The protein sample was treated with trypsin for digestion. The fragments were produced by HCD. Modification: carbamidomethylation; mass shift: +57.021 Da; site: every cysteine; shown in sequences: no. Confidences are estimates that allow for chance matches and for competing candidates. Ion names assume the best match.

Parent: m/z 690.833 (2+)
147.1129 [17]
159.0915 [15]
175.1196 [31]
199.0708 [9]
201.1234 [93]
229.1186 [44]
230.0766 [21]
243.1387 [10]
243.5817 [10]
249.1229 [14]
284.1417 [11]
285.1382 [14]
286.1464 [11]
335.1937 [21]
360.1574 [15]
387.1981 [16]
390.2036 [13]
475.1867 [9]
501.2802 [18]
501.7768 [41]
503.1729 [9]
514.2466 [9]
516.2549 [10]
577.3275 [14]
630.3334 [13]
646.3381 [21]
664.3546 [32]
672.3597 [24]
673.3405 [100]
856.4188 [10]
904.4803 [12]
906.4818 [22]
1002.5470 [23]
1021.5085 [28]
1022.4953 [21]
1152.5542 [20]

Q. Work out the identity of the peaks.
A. 147.1129 (y1), 201.1234 (a2), 229.1186 (b2), 335.1937 (y3), 360.1574 (b3), 475.1867 (b4), 577.3275 (y5), 646.3381 (y6-18), 664.3546 (y6), 906.4818 (y8), 1021.5085 (y9), 1152.5542 (y10)

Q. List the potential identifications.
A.
- DLMDEISEISTK | 99%

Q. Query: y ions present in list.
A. y1, y3, y5, y6, y8, y9 and y10.

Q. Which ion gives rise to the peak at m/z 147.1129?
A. m/z 147.1129 is identified as y1, representing the last residue (K), charge 1+.